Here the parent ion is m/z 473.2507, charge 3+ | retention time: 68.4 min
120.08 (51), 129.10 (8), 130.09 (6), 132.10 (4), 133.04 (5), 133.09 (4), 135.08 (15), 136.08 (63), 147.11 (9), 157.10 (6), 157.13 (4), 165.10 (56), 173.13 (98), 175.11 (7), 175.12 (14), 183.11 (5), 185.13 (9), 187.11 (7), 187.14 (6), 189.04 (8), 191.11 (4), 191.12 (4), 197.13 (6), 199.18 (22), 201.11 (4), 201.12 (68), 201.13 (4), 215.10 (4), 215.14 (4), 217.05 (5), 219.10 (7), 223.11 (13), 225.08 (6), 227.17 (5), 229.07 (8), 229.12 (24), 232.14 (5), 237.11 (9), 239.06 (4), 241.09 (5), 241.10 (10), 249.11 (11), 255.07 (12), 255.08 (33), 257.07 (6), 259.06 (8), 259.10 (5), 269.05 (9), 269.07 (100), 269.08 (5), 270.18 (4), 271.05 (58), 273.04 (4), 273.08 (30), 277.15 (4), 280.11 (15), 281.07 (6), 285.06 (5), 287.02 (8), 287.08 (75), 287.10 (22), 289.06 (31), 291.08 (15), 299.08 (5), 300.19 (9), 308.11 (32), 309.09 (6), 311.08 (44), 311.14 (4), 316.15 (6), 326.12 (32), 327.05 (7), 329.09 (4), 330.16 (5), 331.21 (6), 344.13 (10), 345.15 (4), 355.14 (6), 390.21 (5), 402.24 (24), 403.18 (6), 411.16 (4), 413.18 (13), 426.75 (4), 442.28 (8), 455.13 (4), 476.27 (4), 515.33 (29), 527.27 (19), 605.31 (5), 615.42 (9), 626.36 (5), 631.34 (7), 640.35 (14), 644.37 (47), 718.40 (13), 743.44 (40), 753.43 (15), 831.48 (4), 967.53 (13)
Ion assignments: 175.12 = y1 | 390.21 = y3 | 527.27 = y4 | 640.35 = y5 | 753.43 = y6 | 426.75 = y7++ | 967.53 = y8 | 223.11 = a2 | 136.08 = immonium Y
Plausible peptides:
1) YSSIDVLLHQSR 90%
Mods: none
Error: -4.1 ppm
Backbone bonds with an ion: 7 of 11
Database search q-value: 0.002
Measured neutral mass: 1416.730 Da
Order not shown by the fragments: Y1-I4, Q10-S11

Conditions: Organism: Homo sapiens. Sample details: strain: hTERT ipn02.3 2lambda Schwann cell line; material: cultured Schwann cells; genotype: NF2 knockout; clone: NF2 knockout clone 3; medium: DMEM with 10% fetal bovine serum; extract: multiplexed kinase inhibitor bead (MIB) enrichment. Peptides were generated by digestion with trypsin. For these measurements the instrument was Q Exactive HF and fragmentation was done by HCD.